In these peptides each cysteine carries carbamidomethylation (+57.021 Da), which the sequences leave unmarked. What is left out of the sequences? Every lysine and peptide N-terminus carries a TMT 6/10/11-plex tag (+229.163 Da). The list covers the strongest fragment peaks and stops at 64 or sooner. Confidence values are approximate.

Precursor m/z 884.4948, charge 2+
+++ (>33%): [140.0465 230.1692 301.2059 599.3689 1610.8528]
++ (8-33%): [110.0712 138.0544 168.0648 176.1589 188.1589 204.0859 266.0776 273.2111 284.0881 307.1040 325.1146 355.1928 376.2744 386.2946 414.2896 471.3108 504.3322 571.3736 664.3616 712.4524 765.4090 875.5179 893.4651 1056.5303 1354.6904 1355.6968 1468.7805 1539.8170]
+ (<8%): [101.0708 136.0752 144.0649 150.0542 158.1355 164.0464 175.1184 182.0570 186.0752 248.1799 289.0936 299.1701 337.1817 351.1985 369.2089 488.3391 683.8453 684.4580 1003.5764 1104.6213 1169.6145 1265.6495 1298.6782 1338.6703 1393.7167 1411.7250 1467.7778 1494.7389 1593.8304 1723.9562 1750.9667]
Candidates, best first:
1) AIGQIYQTCQK - 99%
Elemental formula: C72[13C]8H132N18[15N]2O22S; Calculated monoisotopic mass: 1766.9755 Da; Bonds covered: 10 of 10; Stretches of unproven order: none
Annotation:
230.1692,whole tag
301.2059,b1
599.3689,b4
376.2744,y1
414.2896,b2
712.4524,b5
273.2111,a1
765.4090,y4
1056.5303,y6
471.3108,b3
504.3322,y2
664.3616,y3
571.3736,a4
386.2946,a2
893.4651,y5
875.5179,b6
1354.6904,y9
1003.5764,b7
684.4580,a5
136.0752,imm(Y)
1169.6145,y7
1104.6213,b8
299.1701,int. IGQ
1467.7778,y10
101.0708,imm(Q)

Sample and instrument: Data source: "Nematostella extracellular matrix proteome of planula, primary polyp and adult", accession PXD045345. Sample species: Nematostella vectensis. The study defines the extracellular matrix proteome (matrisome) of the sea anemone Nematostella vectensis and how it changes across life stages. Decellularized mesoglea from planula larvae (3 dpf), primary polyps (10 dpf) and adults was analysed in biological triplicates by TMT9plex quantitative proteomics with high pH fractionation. The protein sample was treated with trypsin for digestion. The spectra were recorded on Q Exactive.